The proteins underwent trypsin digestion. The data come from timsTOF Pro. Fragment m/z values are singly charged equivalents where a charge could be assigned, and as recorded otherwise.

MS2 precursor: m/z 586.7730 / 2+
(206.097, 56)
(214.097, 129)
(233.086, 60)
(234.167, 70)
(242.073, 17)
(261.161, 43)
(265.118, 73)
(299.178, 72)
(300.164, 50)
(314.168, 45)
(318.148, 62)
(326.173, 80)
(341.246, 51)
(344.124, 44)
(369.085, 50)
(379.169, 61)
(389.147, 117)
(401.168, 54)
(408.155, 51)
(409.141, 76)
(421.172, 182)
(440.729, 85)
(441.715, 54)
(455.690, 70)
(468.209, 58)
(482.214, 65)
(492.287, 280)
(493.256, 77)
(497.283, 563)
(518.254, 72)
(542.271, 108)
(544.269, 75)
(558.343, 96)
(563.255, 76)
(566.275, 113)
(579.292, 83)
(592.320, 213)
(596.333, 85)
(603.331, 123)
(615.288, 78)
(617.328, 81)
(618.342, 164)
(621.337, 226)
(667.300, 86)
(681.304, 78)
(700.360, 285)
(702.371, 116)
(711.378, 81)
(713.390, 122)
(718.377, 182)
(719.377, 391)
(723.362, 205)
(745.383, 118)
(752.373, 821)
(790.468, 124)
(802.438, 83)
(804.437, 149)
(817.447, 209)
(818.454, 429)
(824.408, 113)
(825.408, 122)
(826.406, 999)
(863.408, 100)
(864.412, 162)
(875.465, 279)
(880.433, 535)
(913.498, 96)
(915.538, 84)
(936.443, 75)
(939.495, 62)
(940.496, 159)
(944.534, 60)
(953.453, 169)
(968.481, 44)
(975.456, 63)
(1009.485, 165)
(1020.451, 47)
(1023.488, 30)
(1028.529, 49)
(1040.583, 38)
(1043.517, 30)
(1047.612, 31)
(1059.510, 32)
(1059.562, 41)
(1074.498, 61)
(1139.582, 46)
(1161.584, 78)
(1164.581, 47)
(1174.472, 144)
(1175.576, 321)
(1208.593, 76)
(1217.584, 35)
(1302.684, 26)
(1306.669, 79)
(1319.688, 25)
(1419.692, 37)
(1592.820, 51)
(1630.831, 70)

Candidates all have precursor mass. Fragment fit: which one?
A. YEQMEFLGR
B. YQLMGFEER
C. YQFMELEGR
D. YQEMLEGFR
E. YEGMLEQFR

A, YEQMEFLGR. Ion matches (b and y): 7 for A, 1 for B, 1 for C, 4 for D and 4 for E.

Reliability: near certain, 99%
Peaks accounted for: {"y4": 492.29, "y5": 621.34, "y6": 752.37, "y7": 880.43, "y7(2+)": 440.73, "y8": 1009.49, "b3": 421.17, "y5-H2O": 603.33, "y7-NH3": 863.41, "a2": 265.12, "internal EQM": 389.15}